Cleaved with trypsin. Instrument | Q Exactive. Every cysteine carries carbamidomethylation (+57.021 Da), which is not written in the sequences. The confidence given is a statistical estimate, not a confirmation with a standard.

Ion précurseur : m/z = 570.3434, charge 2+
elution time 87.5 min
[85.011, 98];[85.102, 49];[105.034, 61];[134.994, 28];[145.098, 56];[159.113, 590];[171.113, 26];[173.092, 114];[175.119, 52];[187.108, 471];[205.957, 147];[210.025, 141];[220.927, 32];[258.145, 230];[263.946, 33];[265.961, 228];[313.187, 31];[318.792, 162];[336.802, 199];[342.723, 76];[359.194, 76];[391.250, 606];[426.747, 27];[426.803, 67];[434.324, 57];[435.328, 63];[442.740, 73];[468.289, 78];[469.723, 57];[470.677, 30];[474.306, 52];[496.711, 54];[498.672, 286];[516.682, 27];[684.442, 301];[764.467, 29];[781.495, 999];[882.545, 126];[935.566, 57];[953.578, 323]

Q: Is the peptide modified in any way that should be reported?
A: None.

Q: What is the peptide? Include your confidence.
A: SVATPPISVIR (0.99)

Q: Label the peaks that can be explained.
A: y7 at 781.495, y7^2 at 391.250, a2 at 159.113, b2 at 187.108, y9 at 953.578, y6 at 684.442, b3 at 258.145, y8 at 882.545, internal AT at 173.092, y9-H2O^2 at 468.289, y6^2 at 342.723, b4 at 359.194, y9-H2O at 935.566, internal AT-CO at 145.098, y1 at 175.119, y4 at 474.306, y7-NH3 at 764.467, internal VA at 171.113

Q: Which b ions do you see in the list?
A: b2, b3 and b4.

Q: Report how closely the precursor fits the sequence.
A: That is an error of +1.1 ppm, since the calculated m/z is 570.3428.

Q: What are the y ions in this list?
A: y1, y4, y6, y7, y8 and y9.